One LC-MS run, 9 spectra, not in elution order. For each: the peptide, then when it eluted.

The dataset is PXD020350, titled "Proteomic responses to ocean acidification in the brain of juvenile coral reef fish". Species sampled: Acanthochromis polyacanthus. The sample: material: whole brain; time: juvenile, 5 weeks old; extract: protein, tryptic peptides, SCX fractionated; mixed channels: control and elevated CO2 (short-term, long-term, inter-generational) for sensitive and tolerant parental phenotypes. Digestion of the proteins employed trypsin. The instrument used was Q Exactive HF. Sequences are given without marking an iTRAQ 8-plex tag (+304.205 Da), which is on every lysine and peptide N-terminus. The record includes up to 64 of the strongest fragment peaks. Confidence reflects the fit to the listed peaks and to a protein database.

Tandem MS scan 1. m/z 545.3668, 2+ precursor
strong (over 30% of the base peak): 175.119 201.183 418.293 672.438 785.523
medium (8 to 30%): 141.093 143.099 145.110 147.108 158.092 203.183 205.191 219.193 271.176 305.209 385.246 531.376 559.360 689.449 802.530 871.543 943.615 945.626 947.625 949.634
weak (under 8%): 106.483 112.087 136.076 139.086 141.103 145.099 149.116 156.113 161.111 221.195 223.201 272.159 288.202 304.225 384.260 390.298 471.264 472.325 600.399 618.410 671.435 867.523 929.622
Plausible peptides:
* LLSALIR, 0.98
What each peak is:
112.087,immonium R-NH3
158.092,y1-NH3
175.119,y1
271.176,y2-NH3
272.159,internal-LSA
288.202,y2
305.209,whole tag
384.260,y3-NH3
385.246,internal-LSAL
390.298,a1
418.293,b1
472.325,y4
531.376,b2
559.360,y5
600.399,b3-H2O
618.410,b3
671.435,b4-H2O
672.438,y6
689.449,b4
802.530,b5
Eluted at 34.3 min

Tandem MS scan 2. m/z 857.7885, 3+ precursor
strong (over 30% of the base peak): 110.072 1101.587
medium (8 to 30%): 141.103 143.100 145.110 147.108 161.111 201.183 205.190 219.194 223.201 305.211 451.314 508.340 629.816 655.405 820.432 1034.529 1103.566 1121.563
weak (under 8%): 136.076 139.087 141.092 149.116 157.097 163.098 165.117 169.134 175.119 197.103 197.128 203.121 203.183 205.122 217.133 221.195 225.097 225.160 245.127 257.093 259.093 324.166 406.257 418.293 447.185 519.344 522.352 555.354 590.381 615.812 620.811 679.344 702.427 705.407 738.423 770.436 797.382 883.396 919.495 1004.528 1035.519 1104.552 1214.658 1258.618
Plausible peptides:
* TLADDVDSHVIPFSDFGK, 0.99
What each peak is:
110.072,immonium H
197.103,internal-SH-CO
217.133,internal-PF-CO
225.097,internal-SH
245.127,internal-PF
305.211,whole tag
324.166,internal-SHV
406.257,b1
447.185,internal-PFSD
451.314,y1
508.340,y2
519.344,b2
590.381,b3
620.811,b9-H2O++
629.816,b9++
655.405,y3
679.344,b10++
705.407,b4
770.436,y4
820.432,b5
919.495,b6
1004.528,y6
1034.529,b7
1101.587,y7
1103.566,b8-H2O
1121.563,b8
1214.658,y8
1258.618,b9
Eluted at 32.9 min

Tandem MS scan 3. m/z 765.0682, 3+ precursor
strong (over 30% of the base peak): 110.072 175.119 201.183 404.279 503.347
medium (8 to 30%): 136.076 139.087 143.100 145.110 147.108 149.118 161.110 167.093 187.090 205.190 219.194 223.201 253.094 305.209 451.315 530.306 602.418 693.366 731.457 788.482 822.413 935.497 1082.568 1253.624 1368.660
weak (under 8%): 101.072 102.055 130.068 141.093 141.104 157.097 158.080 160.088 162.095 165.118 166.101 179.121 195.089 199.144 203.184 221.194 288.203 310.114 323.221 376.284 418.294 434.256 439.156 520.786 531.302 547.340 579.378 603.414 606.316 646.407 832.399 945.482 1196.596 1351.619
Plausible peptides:
* VVVEGHDGNFLEYGNALR, 0.99
What each peak is:
102.055,immonium E
110.072,immonium H
136.076,immonium Y
167.093,internal-GH-CO
175.119,y1
195.089,internal-GH
199.144,internal-VV
253.094,internal-HD
288.203,y2
310.114,internal-GHD
376.284,a1
404.279,b1
439.156,internal-EGHD
503.347,b2
520.786,b7++
530.306,y5
602.418,b3
606.316,b9++
693.366,y6
731.457,b4
788.482,b5
822.413,y7
935.497,y8
1082.568,y9
1196.596,y10
1253.624,y11
1351.619,y12-NH3
1368.660,y12
Eluted at 28.1 min

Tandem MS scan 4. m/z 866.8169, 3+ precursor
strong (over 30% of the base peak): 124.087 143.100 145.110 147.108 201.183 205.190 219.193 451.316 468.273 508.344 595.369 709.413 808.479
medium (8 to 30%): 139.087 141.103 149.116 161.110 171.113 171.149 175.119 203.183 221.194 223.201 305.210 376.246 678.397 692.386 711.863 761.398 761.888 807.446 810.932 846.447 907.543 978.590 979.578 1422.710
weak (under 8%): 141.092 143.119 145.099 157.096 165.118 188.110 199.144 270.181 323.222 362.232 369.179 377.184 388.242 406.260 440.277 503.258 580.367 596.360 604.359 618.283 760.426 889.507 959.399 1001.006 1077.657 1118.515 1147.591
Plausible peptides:
* AVEREPYTGDVVAVVNSGK, 0.99
What each peak is:
270.181,internal-VVA
305.210,whole tag
376.246,b1
451.316,y1
508.344,y2
595.369,y3
604.359,b3
692.386,y4-NH3
709.413,y4
711.863,b10++
761.398,b11++
808.479,y5
810.932,b12++
846.447,b13++
889.507,b5
907.543,y6
978.590,y7
1077.657,y8
1422.710,b10
Eluted at 24.1 min

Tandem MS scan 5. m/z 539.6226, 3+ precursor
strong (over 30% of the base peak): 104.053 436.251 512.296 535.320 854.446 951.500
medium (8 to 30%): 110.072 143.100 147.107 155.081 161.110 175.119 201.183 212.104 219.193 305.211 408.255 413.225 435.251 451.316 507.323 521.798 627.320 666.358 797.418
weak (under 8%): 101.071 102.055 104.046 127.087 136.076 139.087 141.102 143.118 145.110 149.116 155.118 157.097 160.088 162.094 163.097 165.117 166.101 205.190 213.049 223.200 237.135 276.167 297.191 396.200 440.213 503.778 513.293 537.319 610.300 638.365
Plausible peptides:
* MVMPGGIDVHTR, 0.99
What each peak is:
104.053,immonium M
110.072,immonium H
127.087,internal-PG-CO
155.081,internal-PG
175.119,y1
212.104,internal-PGG
237.135,internal-VH
276.167,y2
305.211,whole tag
396.200,y3-NH3
408.255,a1
413.225,y3
436.251,b1
440.213,internal-PGGID
507.323,a2
512.296,y4
535.320,b2
610.300,y5-NH3
627.320,y5
638.365,a3
666.358,b3
797.418,y7
854.446,y8
951.500,y9
Eluted at 21.8 min

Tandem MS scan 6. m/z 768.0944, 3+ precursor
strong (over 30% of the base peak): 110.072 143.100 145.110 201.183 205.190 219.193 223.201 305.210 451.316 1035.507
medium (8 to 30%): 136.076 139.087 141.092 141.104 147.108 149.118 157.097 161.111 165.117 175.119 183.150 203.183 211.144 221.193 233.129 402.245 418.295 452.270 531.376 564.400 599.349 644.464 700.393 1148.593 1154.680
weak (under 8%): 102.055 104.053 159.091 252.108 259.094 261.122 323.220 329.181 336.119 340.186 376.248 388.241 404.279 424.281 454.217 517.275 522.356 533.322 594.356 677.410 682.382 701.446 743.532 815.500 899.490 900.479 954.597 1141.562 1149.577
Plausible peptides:
* FFTYGDLPLENHLK, 0.99
What each peak is:
102.055,immonium E
110.072,immonium H
136.076,immonium Y
305.210,whole tag
336.119,internal-YGD
340.186,internal-PLE
424.281,a1
451.316,y1
564.400,y2
599.349,b2
682.382,b3-H2O
700.393,b3
815.500,y4
1035.507,b6
1148.593,b7
1154.680,y7
Eluted at 32.6 min

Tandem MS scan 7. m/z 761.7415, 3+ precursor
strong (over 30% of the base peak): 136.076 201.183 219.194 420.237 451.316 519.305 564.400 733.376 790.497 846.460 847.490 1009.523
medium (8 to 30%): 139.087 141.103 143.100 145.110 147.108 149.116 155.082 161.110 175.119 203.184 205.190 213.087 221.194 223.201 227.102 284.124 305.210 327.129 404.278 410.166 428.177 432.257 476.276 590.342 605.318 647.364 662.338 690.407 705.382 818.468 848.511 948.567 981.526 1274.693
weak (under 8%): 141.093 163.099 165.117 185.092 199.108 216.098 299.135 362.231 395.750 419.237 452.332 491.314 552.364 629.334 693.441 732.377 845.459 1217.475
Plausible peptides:
* GNEGALYPDNTGPELK, 0.99
What each peak is:
136.076,immonium Y
284.124,internal-GPE
305.210,whole tag
327.129,internal-PDN
362.231,b1
395.750,y4++
428.177,internal-PDNT
451.316,y1
476.276,b2
564.400,y2
605.318,b3
629.334,y9-NH3++
662.338,b4
693.441,y3
705.382,a5
733.376,b5
790.497,y4
818.468,a6
846.460,b6
948.567,y6
981.526,a7
1009.523,b7
1274.693,y9
Eluted at 22.7 min

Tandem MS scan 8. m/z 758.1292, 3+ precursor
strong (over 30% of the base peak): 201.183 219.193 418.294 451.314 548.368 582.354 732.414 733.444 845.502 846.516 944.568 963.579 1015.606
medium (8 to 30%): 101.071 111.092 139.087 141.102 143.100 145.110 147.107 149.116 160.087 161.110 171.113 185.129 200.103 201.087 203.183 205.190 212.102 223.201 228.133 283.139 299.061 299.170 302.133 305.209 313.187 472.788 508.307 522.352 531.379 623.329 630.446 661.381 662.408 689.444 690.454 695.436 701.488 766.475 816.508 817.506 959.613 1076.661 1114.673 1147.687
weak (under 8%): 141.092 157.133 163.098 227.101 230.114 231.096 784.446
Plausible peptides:
* INEAIVAVQAIIANPK, 0.99
What each peak is:
101.071,immonium Q
283.139,internal-ANP
299.170,internal-AVQ
305.209,whole tag
313.187,internal-QAI
418.294,b1
451.314,y1
548.368,y2
661.381,b3
662.408,y3
732.414,b4
733.444,y4
817.506,a5
845.502,b5
944.568,b6
959.613,y6
1015.606,b7
1114.673,b8
Eluted at 44.1 min

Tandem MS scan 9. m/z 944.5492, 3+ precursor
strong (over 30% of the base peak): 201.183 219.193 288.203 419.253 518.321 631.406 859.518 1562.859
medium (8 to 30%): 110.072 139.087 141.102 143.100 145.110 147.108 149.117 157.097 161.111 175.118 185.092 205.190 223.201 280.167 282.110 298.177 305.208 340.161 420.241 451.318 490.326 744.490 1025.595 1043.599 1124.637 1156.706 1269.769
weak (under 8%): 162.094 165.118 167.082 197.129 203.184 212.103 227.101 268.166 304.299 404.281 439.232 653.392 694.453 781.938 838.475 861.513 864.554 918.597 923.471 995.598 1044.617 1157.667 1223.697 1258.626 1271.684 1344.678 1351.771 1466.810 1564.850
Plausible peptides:
* NVLLDPSLLPGGGAVEMAVSKR, 0.99
What each peak is:
157.097,internal-PS-CO
167.082,internal-PS-H2O
175.118,y1
185.092,internal-PS
212.103,internal-PGG
268.166,internal-LPG
280.167,internal-PSL-H2O
298.177,internal-PSL
340.161,internal-PGGGA
419.253,b1
439.232,internal-PGGGAV
490.326,a2
518.321,b2
631.406,b3
694.453,y3
744.490,b4
781.938,y13++
838.475,y14++
859.518,b5
864.554,y5
995.598,y6
1025.595,b7-H2O
1043.599,b7
1124.637,y7
1157.667,y20++
1223.697,y8
1269.769,b9
1351.771,y10
1562.859,y13
Eluted at 35.4 min